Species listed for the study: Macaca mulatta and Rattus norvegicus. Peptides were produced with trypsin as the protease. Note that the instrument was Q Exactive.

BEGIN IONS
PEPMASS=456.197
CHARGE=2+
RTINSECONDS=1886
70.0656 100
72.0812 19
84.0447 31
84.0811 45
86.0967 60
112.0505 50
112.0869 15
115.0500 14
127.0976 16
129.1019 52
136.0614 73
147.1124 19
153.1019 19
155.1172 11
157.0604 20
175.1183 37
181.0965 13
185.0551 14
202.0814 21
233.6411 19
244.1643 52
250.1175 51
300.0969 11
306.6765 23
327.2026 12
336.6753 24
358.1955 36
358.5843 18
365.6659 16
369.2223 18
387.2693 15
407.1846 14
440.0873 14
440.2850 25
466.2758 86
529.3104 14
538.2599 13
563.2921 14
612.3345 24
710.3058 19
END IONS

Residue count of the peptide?
It has 8 residues.

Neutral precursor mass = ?
Applying (m/z − 1.00728) × 2 yields 910.379 Da.

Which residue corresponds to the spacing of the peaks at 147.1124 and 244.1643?
The spacing comes out at 97.0519. That corresponds to proline (P), residue mass 97.0528.

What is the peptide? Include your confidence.
SNGDLT[Phospho]PK (0.99)

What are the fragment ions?
70.07	imm. P
86.10	imm. L/I
129.10	y1-H2O
244.16	y2
84.08	imm. K-NH3
440.29	y4-H3PO4
612.33	y6-H3PO4
202.08	b2
710.31	y6
147.11	y1
185.06	b2-NH3
538.26	y4
327.20	y3-H3PO4

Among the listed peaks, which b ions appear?
b2.

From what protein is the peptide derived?
MARCKS-related protein (Marcksl1, Q9EPH2, Rattus norvegicus), residues 36 to 43.

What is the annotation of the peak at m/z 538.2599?
What appears at m/z 538.2599 is y4, namely the last 4 residues (LTPK), charge 1+.